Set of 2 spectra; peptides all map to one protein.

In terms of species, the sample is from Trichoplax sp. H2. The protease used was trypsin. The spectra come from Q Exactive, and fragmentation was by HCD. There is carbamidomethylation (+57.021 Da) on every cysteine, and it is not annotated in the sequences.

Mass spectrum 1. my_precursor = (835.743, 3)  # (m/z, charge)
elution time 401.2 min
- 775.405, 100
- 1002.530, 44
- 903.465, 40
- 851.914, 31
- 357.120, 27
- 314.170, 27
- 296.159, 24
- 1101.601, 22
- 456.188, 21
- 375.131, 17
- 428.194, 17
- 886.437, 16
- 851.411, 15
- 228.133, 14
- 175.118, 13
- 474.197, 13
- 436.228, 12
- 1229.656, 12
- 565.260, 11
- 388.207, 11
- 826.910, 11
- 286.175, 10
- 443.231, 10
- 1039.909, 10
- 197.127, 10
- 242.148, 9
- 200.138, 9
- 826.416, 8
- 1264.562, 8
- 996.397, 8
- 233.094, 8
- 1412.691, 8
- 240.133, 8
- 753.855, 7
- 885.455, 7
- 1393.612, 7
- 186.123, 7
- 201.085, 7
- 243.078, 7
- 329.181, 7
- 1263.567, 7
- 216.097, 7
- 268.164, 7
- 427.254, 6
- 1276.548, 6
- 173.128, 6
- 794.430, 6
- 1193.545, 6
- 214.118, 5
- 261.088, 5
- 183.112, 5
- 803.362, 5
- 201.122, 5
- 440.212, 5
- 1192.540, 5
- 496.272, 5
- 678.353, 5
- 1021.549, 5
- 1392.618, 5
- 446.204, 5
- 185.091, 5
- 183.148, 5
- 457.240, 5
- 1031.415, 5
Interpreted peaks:
y1 +R: 175.12
y3 +NF: 436.23
y5 +IE: 678.35
y6 +P: 775.41
y6^2: 388.21
y7 +Q: 903.47
y8 +V: 1002.53
y9 +V: 1101.60
y10 +Q: 1229.66
b2 +EM: 261.09
b3 +N: 375.13
b4 +V: 474.20
b11: 1276.55
y7-18: 885.46
y7-17: 886.44
y7-18^2: 443.23
b2-18: 243.08
b3-18: 357.12
b4-18: 456.19
b9-18: 1031.42
a2: 233.09
a4: 446.20
int(NV-28): 186.12
int(NL-28): 200.14
int(NV): 214.12
int(TN): 216.10
int(NL): 228.13
int(LQ): 242.15
int(ITN): 329.18
int(TNLQ): 457.24
Candidate sequences: {"EMNVMDDITNLQVVQPIENFR": 0.99}

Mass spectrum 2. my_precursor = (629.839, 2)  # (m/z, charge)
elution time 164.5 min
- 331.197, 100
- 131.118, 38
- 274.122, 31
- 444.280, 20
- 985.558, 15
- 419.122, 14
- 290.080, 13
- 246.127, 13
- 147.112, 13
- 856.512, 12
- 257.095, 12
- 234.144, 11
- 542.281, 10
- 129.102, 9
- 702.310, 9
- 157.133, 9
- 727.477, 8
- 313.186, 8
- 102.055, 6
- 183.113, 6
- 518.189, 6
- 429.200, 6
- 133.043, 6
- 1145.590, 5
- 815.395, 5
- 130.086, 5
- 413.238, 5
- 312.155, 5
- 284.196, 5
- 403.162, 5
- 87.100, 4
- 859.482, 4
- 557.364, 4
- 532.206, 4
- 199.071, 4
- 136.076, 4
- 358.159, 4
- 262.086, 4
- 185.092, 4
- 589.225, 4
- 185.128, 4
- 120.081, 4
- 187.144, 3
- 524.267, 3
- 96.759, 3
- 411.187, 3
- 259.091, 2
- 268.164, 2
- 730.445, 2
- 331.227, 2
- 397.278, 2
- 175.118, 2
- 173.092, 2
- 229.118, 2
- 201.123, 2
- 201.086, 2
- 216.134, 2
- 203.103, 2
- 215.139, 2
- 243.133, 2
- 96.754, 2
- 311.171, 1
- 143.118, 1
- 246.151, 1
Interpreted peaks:
y1 +K: 147.11
y2 +S: 234.14
y3 +P: 331.20
y4 +I: 444.28
y5 +I: 557.36
y7 +VA: 727.48
y8 +E: 856.51
y9 +E: 985.56
y10 +C: 1145.59
b2 +IC: 274.12
b3 +E: 403.16
b4 +E: 532.21
b6 +VA: 702.31
b7 +I: 815.40
y1-18: 129.10
y1-17: 130.09
y2-18: 216.13
y3-18: 313.19
a2: 246.13
int(AI-28): 157.13
int(PS): 185.09
int(AI): 185.13
int(EV-28): 201.12
int(EV): 229.12
int(EE): 259.09
int(CE-28): 262.09
int(VAI): 284.20
int(CE): 290.08
int(EEV): 358.16
int(VAII): 397.28
int(EVAI): 413.24
int(CEE): 419.12
int(EEVA): 429.20
int(CEEV): 518.19
immonium E: 102.06
immonium C(cam): 133.04
Candidate sequences: {"ICEEVAIIPSK": 0.99}

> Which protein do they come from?
Small ribosomal subunit protein eS17 (TRIADDRAFT_37356, B3RRT8, Trichoplax adhaerens).

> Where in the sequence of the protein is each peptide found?
ICEEVAIIPSK (34-44), EMNVMDDITNLQVVQPIENFR (108-128).

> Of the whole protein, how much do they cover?
In residues: 32 of 135, or 24%.